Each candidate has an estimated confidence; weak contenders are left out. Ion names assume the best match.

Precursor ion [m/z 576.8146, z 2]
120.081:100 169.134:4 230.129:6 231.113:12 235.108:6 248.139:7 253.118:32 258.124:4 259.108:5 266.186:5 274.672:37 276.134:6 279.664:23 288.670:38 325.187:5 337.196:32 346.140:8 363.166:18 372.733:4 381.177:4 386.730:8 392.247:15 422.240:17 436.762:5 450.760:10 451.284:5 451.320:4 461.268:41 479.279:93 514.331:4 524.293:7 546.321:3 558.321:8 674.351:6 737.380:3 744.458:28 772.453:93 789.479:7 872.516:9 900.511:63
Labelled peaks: {"253.118": "y2", "381.177": "y3", "674.351": "y6", "392.247": "b1", "479.279": "b2", "772.453": "b5", "900.511": "b6", "235.108": "y2-18", "363.166": "y3-18", "461.268": "b2-18", "558.321": "b3-18", "451.284": "a2", "744.458": "a5", "872.516": "a6", "248.139": "internal QF-28", "276.134": "internal QF", "325.187": "internal PVQ", "422.240": "internal PPVQ", "120.081": "immonium F"}
Suggested sequence: [TMTpro]-SSPPVQFS 95%
Modifications: a TMTpro tag on the N-terminus | Monoisotopic mass: 1151.6147 Da | Mass error: -0.1 ppm | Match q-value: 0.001 | Organism: Mus musculus | Observed mass: 1151.615 Da | Specificity: one end was not made by the enzyme

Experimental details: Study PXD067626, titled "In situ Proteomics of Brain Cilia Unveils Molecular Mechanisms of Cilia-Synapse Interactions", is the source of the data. Taxonomy: Mus musculus. Sample details: extract: streptavidin-enriched biotinylated proteins; fraction: fraction 6. Digestion protease: trypsin. Precursor fragmentation: HCD.